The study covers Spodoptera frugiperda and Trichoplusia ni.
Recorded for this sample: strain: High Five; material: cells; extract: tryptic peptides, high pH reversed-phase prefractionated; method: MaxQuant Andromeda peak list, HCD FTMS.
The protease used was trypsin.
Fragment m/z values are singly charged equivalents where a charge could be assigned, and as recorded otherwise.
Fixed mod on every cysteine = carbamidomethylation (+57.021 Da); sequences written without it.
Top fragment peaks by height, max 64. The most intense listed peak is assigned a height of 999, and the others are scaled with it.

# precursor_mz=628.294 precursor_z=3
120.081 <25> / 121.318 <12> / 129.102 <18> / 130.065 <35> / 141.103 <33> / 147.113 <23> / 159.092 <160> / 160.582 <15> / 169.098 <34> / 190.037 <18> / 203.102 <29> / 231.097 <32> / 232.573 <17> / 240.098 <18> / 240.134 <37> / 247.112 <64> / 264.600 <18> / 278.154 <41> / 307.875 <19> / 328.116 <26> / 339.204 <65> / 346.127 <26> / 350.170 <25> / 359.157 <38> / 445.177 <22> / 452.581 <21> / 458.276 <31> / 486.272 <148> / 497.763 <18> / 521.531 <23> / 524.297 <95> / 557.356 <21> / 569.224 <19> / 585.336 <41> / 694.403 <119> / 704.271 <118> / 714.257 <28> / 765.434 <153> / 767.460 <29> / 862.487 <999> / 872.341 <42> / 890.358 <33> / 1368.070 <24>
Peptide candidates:
1. TEQSEEWMPAAVFVMK | firm
Monoisotopic mass: 1881.8641 Da
Bond coverage: 10 of 15
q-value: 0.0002
Protein: RNA helicase (LOC113504108, A0A7E5WMR1)
Position in protein: 57-72
Taxon: Trichoplusia ni
Residues the ladder does not order: T1-E2, S4-E6, A11-V12, F13-V14
Fragment matches: 147.113 y1 | 278.154 y2 | 524.297 y4 | 694.403 y6 | 765.434 y7 | 862.487 y8 | 231.097 b2 | 359.157 b3 | 704.271 b6 | 890.358 b7 | 129.102 y1-H2O | 872.341 b7-H2O | 203.102 a2 | 141.103 int(PA-CO) | 169.098 int(PA) | 240.134 int(PAA) | 328.116 int(SEE-H2O) | 339.204 int(PAAV) | 346.127 int(SEE) | 486.272 int(PAAVF) | 120.081 imm. F | 159.092 imm. W